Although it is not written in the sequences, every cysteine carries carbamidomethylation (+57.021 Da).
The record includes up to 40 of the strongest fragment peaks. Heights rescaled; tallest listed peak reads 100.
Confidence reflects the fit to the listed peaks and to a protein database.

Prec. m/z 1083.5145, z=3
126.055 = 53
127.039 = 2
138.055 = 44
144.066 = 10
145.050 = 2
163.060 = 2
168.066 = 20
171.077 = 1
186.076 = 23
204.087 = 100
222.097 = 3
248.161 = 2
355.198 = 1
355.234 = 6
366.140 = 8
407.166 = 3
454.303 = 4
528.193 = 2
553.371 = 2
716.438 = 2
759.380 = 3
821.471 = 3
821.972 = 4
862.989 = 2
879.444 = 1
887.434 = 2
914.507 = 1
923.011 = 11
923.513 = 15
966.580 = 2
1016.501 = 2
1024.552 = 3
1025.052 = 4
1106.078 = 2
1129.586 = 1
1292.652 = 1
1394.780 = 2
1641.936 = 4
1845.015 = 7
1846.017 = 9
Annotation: 248.161 [y2 +TK], 355.234 [b3 +LLQ], 454.303 [b4 +V], 553.371 [b5 +V], 716.438 [b6 +Y], 966.580 [b8 +LH], 1394.780 [b12], 138.055 [HexNAc fragment], 144.066 [HexNAc fragment], 168.066 [HexNAc-2H2O], 186.076 [HexNAc-H2O], 204.087 [HexNAc], 366.140 [HexHexNAc], 528.193 [Hex2HexNAc], 821.471 [Y0^2], 923.011 [Y1^2], 1024.552 [Y2^2], 1641.936 [Y0], 1845.015 [Y1], 821.972 [Y0^2 iso1], 923.513 [Y1^2 iso1], 1025.052 [Y2^2 iso1], 1846.017 [Y1 iso1]
Potential peptides: {"LLQVVYLHSNNITK plus an N-glycan near 1607 Da; its composition is open": "90%"}
Neutral mass: 3247.522 Da

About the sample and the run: The sample was taken from Homo sapiens. The sample: material: intervertebral disc; extract: 4M guanidine hydrochloride extract, tryptic peptides; fraction: high pH reversed-phase fraction 2. Digestion: trypsin. The peptide ions were fragmented by HCD; the mass spectrometer was Orbitrap Fusion Lumos.